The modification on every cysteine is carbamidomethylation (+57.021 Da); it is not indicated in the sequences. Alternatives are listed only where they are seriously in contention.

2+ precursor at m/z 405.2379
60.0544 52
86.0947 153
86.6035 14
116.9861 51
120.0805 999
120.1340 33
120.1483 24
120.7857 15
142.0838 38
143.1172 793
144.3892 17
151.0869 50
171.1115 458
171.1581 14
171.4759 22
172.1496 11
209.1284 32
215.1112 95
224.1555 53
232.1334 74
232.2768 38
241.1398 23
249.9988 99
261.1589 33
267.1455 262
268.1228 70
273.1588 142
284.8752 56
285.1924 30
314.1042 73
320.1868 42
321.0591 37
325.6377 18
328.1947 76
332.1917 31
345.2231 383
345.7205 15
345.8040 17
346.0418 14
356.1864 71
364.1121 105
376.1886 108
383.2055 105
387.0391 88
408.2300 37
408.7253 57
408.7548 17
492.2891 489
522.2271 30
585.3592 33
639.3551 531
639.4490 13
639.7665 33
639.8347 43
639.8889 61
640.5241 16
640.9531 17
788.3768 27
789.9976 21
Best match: GLFFLGR (more likely than not)
Neutral mass: 808.461 Da
Assigned peaks: 86.09 Imm-L/I, 120.08 Imm-F, 143.12 a2, 171.11 b2, 215.11 y2-NH3, 261.16 internal LF, 320.19 y5++, 328.19 y3-NH3, 345.22 y3, 492.29 y4, 639.36 y5

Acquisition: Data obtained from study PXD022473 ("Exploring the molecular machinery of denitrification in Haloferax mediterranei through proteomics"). Source organism: Haloferax mediterranei ATCC 33500. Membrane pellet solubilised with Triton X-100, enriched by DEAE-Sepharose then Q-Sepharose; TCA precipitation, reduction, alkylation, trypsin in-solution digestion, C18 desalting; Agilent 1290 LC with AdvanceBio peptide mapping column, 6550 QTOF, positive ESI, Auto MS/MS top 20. Conditions of this sample: strain: R-4 (ATCC 33500); material: membrane fraction (detergent micelles); genotype: wild type; treatment: anaerobic with 50 mM nitrate (denitrifying); time: 6 days anaerobic incubation; medium: 20% salt water with 0.5% yeast extract; extract: Triton X-100 solubilised membrane proteins; method: reversed-phase peptide LC, positive ESI QTOF, Auto MS/MS. Proteolysis: trypsin. Method used for fragmentation: CID.